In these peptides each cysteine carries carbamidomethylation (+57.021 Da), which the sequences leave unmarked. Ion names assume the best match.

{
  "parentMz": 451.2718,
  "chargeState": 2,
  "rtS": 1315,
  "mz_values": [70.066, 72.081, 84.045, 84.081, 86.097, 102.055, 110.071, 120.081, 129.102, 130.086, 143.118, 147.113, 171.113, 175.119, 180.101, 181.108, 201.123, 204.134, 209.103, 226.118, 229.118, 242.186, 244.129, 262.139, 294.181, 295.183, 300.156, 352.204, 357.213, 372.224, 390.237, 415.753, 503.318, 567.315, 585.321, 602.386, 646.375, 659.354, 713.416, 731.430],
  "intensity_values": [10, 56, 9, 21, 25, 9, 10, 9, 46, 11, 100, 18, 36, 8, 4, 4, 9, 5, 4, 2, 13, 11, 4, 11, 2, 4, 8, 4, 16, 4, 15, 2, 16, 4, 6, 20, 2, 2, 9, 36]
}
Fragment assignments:
ion	m/z
V immonium	72.081
E-H2O immonium	84.045
K-NH3 immonium	84.081
L/I immonium	86.097
E immonium	102.055
y1-H2O	129.102
y1-NH3	130.086
a2	143.118
y1	147.113
b2	171.113
internal-VE-CO	201.123
internal-VE	229.118
internal-LK	242.186
y2-H2O	244.129
y2	262.139
b3	300.156
y6-H2O++	357.213
y3-H2O	372.224
y3	390.237
y7++	415.753
y4	503.318
y5	602.386
y6-H2O	713.416
y6	731.430
Peptide call: AVEVLKDK
Assignment confidence: high
PTMs: none
Molecular formula: C40H72N10O13
Theoretical neutral mass: 900.5280 Da
Precursor error: +1.1 ppm
Bond coverage: 7 of 7
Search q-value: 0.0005
Measured neutral mass: 900.529 Da
Order not fixed by the main ion series: none

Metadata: The sample was prepared from Mytilus edulis. Experimental condition: material: digestive gland mitochondria; extract: phosphoprotein enrichment; treatment: hypoxia-reoxygenation (10 min anoxia, 15 min reoxygenation). The sample was digested using trypsin. What were the spectra measured on? Q Exactive.